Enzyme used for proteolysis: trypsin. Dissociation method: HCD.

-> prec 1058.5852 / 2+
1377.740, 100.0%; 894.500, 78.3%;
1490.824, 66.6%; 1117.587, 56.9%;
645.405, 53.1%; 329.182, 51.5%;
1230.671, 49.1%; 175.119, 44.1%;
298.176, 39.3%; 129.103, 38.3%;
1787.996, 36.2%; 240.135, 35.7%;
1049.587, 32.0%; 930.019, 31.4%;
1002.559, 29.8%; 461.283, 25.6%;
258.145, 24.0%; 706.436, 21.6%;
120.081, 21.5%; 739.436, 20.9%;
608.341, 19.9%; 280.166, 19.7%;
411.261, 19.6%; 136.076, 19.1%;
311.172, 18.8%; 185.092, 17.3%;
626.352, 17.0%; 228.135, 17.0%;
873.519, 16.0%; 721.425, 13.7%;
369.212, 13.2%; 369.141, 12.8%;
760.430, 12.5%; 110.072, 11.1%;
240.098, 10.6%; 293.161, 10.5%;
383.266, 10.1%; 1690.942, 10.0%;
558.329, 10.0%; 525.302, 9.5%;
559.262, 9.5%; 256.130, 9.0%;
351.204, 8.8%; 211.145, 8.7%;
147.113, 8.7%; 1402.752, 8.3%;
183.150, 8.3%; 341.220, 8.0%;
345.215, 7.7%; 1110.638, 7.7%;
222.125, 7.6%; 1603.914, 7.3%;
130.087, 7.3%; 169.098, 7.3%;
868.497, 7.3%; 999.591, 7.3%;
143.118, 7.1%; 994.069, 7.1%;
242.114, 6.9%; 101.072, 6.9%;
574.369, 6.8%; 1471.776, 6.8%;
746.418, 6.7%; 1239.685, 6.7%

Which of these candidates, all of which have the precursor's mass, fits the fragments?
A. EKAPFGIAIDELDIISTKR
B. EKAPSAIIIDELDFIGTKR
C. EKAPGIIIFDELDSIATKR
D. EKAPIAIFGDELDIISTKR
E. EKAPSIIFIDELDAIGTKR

Best fit: E

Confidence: 0.99
Fragment matches: y1 = 175.119, y4 = 461.283, y5 = 574.369, y6 = 645.405, y7 = 760.430, y8 = 873.519, y9 = 1002.559, y10 = 1117.587, y11 = 1230.671, y12 = 1377.740, y13 = 1490.824, y14 = 1603.914, y15 = 1690.942, y16 = 1787.996, y16++ = 894.500, y17++ = 930.019, y18++ = 994.069, b2 = 258.145, b3 = 329.182, b6 = 626.352, b7 = 739.436, b9 = 999.591, b13 = 1471.776, b2-H2O = 240.135, b3-H2O = 311.172, b6-H2O = 608.341, b7-H2O = 721.425, b8-H2O = 868.497, p-H2O++ = 1049.587, int AP = 169.098, int PS = 185.092, int APS = 256.130, int PSI-H2O = 280.166, int PSI = 298.176, int APSI = 369.212, int PSII = 411.261, int PSIIF = 558.329, imm. F = 120.081